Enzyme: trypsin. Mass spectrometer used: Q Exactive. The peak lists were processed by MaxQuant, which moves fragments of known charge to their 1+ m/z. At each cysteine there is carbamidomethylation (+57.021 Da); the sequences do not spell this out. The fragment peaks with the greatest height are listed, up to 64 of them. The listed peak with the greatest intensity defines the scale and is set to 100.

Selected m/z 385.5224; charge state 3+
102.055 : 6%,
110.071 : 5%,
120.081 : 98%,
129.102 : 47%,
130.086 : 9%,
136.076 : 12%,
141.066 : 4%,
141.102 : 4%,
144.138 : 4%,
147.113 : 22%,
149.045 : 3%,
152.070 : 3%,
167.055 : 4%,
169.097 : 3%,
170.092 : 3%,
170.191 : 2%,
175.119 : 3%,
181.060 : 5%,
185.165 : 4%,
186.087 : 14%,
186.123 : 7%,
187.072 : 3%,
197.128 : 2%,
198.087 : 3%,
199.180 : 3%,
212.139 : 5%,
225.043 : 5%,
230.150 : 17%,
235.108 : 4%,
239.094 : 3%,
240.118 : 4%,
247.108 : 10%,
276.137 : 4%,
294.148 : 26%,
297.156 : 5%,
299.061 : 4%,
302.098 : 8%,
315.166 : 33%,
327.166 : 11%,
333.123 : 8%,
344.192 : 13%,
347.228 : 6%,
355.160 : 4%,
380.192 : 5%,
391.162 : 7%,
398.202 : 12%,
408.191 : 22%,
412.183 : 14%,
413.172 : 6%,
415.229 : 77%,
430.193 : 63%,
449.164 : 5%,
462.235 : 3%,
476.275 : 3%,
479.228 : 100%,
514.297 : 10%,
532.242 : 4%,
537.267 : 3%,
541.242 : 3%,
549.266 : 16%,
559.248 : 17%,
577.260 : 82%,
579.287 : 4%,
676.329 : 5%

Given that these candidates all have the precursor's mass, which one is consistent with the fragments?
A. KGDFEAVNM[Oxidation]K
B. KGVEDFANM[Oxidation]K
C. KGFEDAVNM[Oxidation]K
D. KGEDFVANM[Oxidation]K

D fits best. Ion types: b and y; matched: 5 for A, 7 for B, 6 for C and 10 for D.

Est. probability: 99%
Ion assignments: y1+ 147.113; y2+ 294.148; y3+ 408.191; y4+ 479.228; y4++ 240.118; b2+ 186.123; b3+ 315.166; b4+ 430.193; b5+ 577.260; b6+ 676.329; y1-H2O+ 129.102; y1-NH3+ 130.086; y2-CH4SO+ 230.150; y2-H2O+ 276.137; y3-CH4SO+ 344.192; y3-NH3+ 391.162; y4-CH4SO+ 415.229; y5-CH4SO+ 514.297; b2-NH3+ 169.097; b3-H2O+ 297.156; b4-H2O+ 412.183; b5-H2O+ 559.248; a5+ 549.266; internal AN 186.087; internal GE 187.072; internal GED 302.098; internal ANM[Oxidation] 333.123; internal GEDF 449.164; imm. E 102.055; imm. F 120.081